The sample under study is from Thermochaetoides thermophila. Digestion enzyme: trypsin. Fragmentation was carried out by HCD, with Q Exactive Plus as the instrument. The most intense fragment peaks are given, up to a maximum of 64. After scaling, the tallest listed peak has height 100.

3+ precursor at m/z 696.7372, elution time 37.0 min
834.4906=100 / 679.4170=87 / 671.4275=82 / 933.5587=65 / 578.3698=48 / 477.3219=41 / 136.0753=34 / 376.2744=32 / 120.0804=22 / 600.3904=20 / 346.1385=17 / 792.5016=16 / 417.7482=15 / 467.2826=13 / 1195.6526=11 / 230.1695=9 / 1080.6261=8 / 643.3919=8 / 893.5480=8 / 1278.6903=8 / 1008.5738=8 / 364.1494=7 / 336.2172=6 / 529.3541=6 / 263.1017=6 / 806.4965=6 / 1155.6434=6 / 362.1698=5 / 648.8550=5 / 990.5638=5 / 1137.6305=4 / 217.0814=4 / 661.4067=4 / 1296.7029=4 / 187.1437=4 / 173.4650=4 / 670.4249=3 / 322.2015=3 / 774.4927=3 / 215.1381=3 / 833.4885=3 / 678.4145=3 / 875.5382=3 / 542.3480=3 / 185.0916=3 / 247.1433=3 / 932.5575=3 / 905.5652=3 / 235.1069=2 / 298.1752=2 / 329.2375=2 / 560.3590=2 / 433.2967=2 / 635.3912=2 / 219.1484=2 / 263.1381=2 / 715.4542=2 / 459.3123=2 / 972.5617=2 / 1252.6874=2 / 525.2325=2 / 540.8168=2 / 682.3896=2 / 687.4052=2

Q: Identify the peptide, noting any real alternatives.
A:
  (+229.16)-VSLAAYVFDTLTTTK(+229.16) | 99%

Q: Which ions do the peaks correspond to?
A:
- y(1)+, 376.2744
- y(2)+, 477.3219
- y(3)+, 578.3698
- y(4)+, 679.4170
- y(5)+, 792.5016
- y(6)+, 893.5480
- y(7)+, 1008.5738
- y(8)+, 1155.6434
- b(1)+, 329.2375
- b(3)+, 529.3541
- b(4)+, 600.3904
- b(5)+, 671.4275
- b(6)+, 834.4906
- b(7)+, 933.5587
- b(8)+, 1080.6261
- b(9)+, 1195.6526
- b(10)+, 1296.7029
- y(2)-H2O+, 459.3123
- y(3)-H2O+, 560.3590
- y(4)-H2O+, 661.4067
- y(5)-H2O+, 774.4927
- y(6)-H2O+, 875.5382
- y(7)-H2O+, 990.5638
- y(8)-H2O+, 1137.6305
- b(10)-H2O+, 1278.6903
- a(6)+, 806.4965
- a(7)+, 905.5652
- internal TL-CO, 187.1437
- internal TL, 215.1381
- internal DT, 217.0814
- internal VF-CO, 219.1484
- internal AY, 235.1069
- internal VF, 247.1433
- internal FD, 263.1017
- internal YV, 263.1381
- internal FDT-H2O, 346.1385
- internal VFD, 362.1698
- internal FDT, 364.1494
- internal YVFD, 525.2325
- imm(F), 120.0804
- imm(Y), 136.0753
- whole tag, 230.1695

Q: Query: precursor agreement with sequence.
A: Calculated m/z 696.7379 implies an error of -1.1 ppm.

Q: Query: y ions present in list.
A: y1, y2, y3, y4, y5, y6, y7 and y8.

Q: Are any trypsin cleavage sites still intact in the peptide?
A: No, none.

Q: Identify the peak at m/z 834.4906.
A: Ion: b(6)+. m/z: 834.4906. Corresponds to the first 6 residues (VSLAAY), charge 1+.